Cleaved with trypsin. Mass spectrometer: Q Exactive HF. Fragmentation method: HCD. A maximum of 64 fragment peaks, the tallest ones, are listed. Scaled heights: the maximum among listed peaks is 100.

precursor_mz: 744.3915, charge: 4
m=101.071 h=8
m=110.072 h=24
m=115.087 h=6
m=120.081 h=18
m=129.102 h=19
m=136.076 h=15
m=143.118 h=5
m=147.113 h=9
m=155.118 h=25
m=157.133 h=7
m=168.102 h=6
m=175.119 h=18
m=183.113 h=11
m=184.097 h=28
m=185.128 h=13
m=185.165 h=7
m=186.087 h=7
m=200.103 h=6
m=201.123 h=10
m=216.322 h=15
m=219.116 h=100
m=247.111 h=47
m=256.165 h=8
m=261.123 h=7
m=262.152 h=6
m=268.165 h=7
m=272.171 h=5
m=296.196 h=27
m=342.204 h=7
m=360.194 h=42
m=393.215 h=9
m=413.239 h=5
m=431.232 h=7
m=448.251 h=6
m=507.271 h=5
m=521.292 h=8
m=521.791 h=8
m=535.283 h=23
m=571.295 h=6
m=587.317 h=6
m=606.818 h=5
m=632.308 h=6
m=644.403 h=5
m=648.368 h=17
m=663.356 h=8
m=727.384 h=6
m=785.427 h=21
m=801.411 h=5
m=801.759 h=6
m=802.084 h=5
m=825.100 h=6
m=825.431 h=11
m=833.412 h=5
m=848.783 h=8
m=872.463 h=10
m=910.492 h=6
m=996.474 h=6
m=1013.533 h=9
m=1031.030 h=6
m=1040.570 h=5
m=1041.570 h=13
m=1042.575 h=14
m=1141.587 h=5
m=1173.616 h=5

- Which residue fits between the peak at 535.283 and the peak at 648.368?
  Gap of 113.085 observed, consistent with residue mass 113.084 for leucine or isoleucine (L/I).

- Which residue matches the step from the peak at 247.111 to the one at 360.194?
  The gap amounts to 113.083; the matching residue is leucine or isoleucine (L/I) at residue mass 113.084.

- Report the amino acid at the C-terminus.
  The residue is arginine (R).

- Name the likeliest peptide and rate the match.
  M(ox)VLAAAGGVEHQQLLDLAQK(succ)HLSSVSR (prob. 99%)

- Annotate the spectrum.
  a2 at 219.12, b2 at 247.11, b3 at 360.19, b3-CH4SO at 296.20, immonium H at 110.07, y5 at 535.28, y7 at 785.43, y1 at 175.12, y6 at 648.37, LA internal at 185.13, b2-CH4SO at 183.11, b16++ at 825.43, LS internal at 201.12, y24+++ at 872.46, y8 at 1013.53, y7++ at 393.22, y23+++ at 848.78, y11++ at 663.36, LAA internal at 256.17, immonium Q at 101.07, AGG internal at 186.09, b4 at 431.23, LLD internal at 342.20, LA-CO internal at 157.13, y2 at 262.15, AQ internal at 200.10, y22+++ at 825.10, y4 at 448.25, y9++ at 571.30, LDLA internal at 413.24, y8++ at 507.27, y9 at 1141.59, y10++ at 606.82, y21+++ at 801.41

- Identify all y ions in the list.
  y1, y2, y4, y5, y6, y7, y8, y9, y10, y11, y21, y22, y23 and y24.

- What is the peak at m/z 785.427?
  m/z 785.427: y7, the last 7 residues (HLSSVSR), charge 1+.

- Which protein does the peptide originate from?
  Cytochrome b-c1 complex subunit 1, mitochondrial (Uqcrc1, Q9CZ13), residues 229 to 255.